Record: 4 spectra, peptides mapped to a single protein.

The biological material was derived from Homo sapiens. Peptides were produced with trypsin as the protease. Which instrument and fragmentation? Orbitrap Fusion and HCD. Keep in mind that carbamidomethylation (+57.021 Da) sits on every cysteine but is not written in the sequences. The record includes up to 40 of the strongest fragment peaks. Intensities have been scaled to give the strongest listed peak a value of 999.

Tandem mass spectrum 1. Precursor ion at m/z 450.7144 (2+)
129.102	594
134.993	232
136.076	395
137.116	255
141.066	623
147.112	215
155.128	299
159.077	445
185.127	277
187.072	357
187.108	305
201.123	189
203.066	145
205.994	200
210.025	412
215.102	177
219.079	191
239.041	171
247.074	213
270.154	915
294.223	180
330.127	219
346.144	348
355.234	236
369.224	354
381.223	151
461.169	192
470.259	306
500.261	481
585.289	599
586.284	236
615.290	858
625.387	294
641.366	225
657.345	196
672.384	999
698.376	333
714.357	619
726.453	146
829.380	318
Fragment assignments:
155.128 → y1
270.154 → y2
369.224 → y3
500.261 → y4
615.290 → y5
714.357 → y6
829.380 → y7
187.072 → b2
137.116 → y1-H2O
159.077 → a2
330.127 → int. DVD
346.144 → int. VDM
461.169 → int. DVDM
Peptide call: ADVDMVDK[Label:13C(6)15N(2)] [99%]

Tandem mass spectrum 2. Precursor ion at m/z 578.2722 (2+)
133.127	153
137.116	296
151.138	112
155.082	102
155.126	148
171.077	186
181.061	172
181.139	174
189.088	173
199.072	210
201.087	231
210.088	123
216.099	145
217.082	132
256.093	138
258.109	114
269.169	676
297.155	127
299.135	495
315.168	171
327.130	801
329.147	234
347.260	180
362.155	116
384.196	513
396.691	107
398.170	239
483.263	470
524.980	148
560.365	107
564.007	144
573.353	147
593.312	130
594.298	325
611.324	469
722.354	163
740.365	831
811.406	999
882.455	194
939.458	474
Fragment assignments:
155.126 → y1
269.169 → y2
384.196 → y3
483.263 → y4
611.324 → y5
740.365 → y6
811.406 → y7
939.458 → y9
217.082 → b2
137.116 → y1-H2O
593.312 → y5-H2O
594.298 → y5-NH3
722.354 → y6-H2O
199.072 → b2-H2O
256.093 → b3-H2O
327.130 → b4-H2O
398.170 → b5-H2O
189.088 → a2
201.087 → int. AE
216.099 → int. SGA
258.109 → int. EQ
329.147 → int. AEQ
Peptide call: ESGAAEQVDNK[Label:13C(6)15N(2)] [99%]

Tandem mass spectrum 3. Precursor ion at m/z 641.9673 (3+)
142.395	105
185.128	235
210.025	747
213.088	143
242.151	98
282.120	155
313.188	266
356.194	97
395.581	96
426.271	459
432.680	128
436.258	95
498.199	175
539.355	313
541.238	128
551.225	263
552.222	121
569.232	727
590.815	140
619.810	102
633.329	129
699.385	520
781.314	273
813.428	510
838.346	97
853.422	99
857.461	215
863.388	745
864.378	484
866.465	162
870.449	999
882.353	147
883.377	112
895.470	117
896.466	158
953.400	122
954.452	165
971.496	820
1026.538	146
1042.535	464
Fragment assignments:
185.128 → y1
313.188 → y2
426.271 → y3
539.355 → y4
699.385 → y5
813.428 → y6
870.449 → y7
971.496 → y8
1042.535 → y9
282.120 → b3
498.199 → b5
569.232 → b6
781.314 → b8
882.353 → b9
953.400 → b10
853.422 → y7-NH3
551.225 → b6-H2O
432.680 → b9-H2O^2
541.238 → a6
213.088 → int. PD
242.151 → int. LQ
Peptide call: GSHTDAPDTATGNCLLQR[Label:13C(6)15N(4)] [99%]

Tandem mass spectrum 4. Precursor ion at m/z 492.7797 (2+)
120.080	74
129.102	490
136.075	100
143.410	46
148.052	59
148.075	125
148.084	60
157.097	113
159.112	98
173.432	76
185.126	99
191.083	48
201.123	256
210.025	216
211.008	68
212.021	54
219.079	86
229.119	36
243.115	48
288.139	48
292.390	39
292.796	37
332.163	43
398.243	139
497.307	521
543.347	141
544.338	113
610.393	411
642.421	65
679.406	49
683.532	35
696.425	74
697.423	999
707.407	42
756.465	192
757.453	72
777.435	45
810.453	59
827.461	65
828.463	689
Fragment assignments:
185.126 → y1
398.243 → y3
497.307 → y4
610.393 → y5
697.423 → y6
828.463 → y7
157.097 → b2
288.139 → b3
679.406 → y6-H2O
810.453 → y7-H2O
129.102 → a2
191.083 → int. MS-CO
201.123 → int. SL
219.079 → int. MS
332.163 → int. MSL
Peptide call: GVMSLVNVR[Label:13C(6)15N(4)] [99%]

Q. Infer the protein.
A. Rabankyrin-5 (ANKFY1, Q9P2R3).

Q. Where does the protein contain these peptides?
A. GVMSLVNVR (157-165), ADVDMVDK (280-287), GSHTDAPDTATGNCLLQR (447-464), ESGAAEQVDNK (860-870).

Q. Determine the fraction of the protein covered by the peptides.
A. 46 of 1169 residues (4%).